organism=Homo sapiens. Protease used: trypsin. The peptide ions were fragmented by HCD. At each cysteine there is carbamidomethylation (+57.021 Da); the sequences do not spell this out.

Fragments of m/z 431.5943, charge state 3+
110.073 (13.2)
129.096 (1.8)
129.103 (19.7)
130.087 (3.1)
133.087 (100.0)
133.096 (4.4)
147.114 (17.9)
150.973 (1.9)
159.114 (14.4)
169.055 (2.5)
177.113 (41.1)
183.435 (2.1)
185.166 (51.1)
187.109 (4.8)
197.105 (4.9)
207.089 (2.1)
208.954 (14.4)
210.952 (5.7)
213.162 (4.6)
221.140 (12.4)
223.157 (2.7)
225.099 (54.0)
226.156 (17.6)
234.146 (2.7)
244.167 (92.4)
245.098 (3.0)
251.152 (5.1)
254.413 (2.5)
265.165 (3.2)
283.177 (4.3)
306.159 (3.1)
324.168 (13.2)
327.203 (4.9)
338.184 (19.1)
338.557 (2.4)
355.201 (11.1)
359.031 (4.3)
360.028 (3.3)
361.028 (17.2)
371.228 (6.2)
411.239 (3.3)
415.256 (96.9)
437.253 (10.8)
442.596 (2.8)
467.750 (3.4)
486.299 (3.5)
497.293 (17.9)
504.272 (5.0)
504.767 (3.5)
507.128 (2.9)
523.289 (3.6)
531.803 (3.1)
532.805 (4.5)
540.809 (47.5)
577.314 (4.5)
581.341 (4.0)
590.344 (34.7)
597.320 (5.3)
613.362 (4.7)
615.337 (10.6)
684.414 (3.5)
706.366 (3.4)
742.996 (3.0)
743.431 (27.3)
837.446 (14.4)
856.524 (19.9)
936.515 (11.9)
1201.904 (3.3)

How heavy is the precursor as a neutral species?
Multiplying (m/z − 1.00728) by 3 gives a neutral mass of 1291.761 Da.

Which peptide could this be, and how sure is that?
1) LVSHIKELEPK (high)

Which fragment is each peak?
110.073 -> immonium H, 129.103 -> y1-H2O, 130.087 -> y1-NH3, 147.114 -> y1, 185.166 -> a2, 187.109 -> y3^2, 197.105 -> internal-SH-CO, 207.089 -> internal-SH-H2O, 213.162 -> b2, 223.157 -> internal-HI-CO, 225.099 -> internal-SH, 226.156 -> y2-H2O, 244.167 -> y2, 251.152 -> internal-HI, 306.159 -> internal-VSH-H2O, 324.168 -> internal-VSH, 338.184 -> internal-SHI, 355.201 -> y3-H2O, 437.253 -> b4, 486.299 -> y4, 497.293 -> y8^2, 531.803 -> y9-H2O^2, 540.809 -> y9^2, 581.341 -> y10-H2O^2, 590.344 -> y10^2, 615.337 -> y5, 743.431 -> y6, 856.524 -> y7